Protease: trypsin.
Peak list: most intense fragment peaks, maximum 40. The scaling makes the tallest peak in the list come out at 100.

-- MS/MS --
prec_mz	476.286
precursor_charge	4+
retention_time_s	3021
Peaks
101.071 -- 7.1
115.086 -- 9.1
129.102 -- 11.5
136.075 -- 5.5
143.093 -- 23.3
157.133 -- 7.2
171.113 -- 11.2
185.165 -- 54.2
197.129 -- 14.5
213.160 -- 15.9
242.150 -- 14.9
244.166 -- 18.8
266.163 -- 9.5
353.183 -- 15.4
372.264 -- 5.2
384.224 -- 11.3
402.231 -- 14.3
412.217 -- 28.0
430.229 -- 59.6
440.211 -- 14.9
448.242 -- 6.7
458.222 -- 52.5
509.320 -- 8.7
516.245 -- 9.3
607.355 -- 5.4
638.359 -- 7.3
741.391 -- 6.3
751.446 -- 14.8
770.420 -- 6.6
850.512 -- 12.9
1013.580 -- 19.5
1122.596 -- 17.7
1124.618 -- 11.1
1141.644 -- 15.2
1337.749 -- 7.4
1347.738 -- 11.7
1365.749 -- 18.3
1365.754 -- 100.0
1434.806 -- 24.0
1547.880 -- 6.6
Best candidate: IVAALPT(-18.01)IQYVLEHKPK
Certainty: probable, 85%
Competing matches: none found
Modified residues: dehydration on T7 | Formula: C91H148N22O22 | Calculated monoisotopic mass: 1901.1139 Da | Cleavages seen: 12 of 16 | Observed mass: 1901.115 Da | Order taken from the database: I1-V2, T7-I8, P16-K17
Ion assignments: 101.071 imm. Q, 129.102 y1-H2O, 136.075 imm. Y, 185.165 a2, 213.160 b2, 242.150 internal VAA, 244.166 y2, 372.264 y3, 509.320 y4, 638.359 y5, 751.446 y6, 850.512 y7, 1013.580 y8, 1124.618 y9-NH3, 1141.644 y9, 1337.749 y11, 1434.806 y12, 1547.880 y13